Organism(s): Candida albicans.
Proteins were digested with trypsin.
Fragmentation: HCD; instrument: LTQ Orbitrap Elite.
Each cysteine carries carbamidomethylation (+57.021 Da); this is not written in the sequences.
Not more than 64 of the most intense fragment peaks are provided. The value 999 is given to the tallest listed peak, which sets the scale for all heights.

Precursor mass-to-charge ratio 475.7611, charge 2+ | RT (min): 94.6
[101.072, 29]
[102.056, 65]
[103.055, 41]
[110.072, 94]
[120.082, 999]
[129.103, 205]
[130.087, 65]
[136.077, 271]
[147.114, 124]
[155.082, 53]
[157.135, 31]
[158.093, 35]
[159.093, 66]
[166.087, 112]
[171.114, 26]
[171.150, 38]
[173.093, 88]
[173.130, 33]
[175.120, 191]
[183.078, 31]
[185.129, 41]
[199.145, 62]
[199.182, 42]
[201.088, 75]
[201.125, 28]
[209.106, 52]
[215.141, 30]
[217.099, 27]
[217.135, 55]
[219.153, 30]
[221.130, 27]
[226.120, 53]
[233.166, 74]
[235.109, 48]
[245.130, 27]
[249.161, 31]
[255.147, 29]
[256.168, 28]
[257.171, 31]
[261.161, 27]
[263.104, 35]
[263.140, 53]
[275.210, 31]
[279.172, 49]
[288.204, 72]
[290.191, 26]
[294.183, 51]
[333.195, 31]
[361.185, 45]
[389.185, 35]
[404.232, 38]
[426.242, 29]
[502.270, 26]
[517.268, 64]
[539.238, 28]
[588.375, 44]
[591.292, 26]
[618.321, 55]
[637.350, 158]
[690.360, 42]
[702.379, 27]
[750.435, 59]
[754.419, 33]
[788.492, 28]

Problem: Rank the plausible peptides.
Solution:
- EALYWLR: strong, 95%

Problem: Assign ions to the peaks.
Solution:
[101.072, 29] ?
[102.056, 65] a1
[103.055, 41] ?
[110.072, 94] ?
[120.082, 999] ?
[129.103, 205] ?
[130.087, 65] ?
[136.077, 271] Y immonium
[147.114, 124] ?
[155.082, 53] ?
[157.135, 31] ?
[158.093, 35] y1-NH3
[159.093, 66] W immonium
[166.087, 112] ?
[171.114, 26] ?
[171.150, 38] ?
[173.093, 88] a2
[173.130, 33] ?
[175.120, 191] y1
[183.078, 31] b2-H2O
[185.129, 41] ?
[199.145, 62] ?
[199.182, 42] ?
[201.088, 75] b2
[201.125, 28] ?
[209.106, 52] ?
[215.141, 30] ?
[217.099, 27] ?
[217.135, 55] ?
[219.153, 30] ?
[221.130, 27] ?
[226.120, 53] ?
[233.166, 74] ?
[235.109, 48] ?
[245.130, 27] ?
[249.161, 31] ?
[255.147, 29] ?
[256.168, 28] ?
[257.171, 31] ?
[261.161, 27] ?
[263.104, 35] ?
[263.140, 53] ?
[275.210, 31] ?
[279.172, 49] ?
[288.204, 72] y2
[290.191, 26] ?
[294.183, 51] ?
[333.195, 31] ?
[361.185, 45] ?
[389.185, 35] ?
[404.232, 38] ?
[426.242, 29] ?
[502.270, 26] ?
[517.268, 64] ?
[539.238, 28] ?
[588.375, 44] ?
[591.292, 26] ?
[618.321, 55] ?
[637.350, 158] y4
[690.360, 42] ?
[702.379, 27] ?
[750.435, 59] y5
[754.419, 33] ?
[788.492, 28] ?